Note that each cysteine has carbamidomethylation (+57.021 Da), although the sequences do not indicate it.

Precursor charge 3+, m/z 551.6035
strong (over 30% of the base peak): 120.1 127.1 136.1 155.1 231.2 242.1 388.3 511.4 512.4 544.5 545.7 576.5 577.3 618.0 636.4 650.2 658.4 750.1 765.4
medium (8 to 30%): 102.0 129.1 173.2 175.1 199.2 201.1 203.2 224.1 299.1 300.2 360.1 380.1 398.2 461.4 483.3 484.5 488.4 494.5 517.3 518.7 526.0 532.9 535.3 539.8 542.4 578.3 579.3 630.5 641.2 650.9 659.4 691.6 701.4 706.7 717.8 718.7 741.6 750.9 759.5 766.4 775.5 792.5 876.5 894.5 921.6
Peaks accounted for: 120.1 immonium F | 388.3 y4 | 398.2 b4 | 483.3 a5 | 511.4 b5 | 517.3 y5-H2O | 535.3 y5 | 545.7 precursor-H2O^3 | 630.5 a6 | 636.4 y6 | 658.4 b6 | 701.4 b13-H2O^2 | 759.5 b7 | 765.4 y7 | 766.4 y7 isotope | 894.5 y8
Top candidate: RGPSLFTEETM[Oxidation]GPSK
Confidence in the match: 50%
Alternatives: GPSLFTEETM[Oxidation]GPSKR (40%)
Measured neutral mass: 1651.789 Da

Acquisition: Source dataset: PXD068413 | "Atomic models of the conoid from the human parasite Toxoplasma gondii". Origin (species): Toxoplasma gondii. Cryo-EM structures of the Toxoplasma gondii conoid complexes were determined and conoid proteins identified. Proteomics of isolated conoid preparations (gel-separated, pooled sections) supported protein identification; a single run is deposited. The protease used was trypsin. Source instrument: Orbitrap Eclipse. Expect fragment mass errors of up to 0.5 m/z.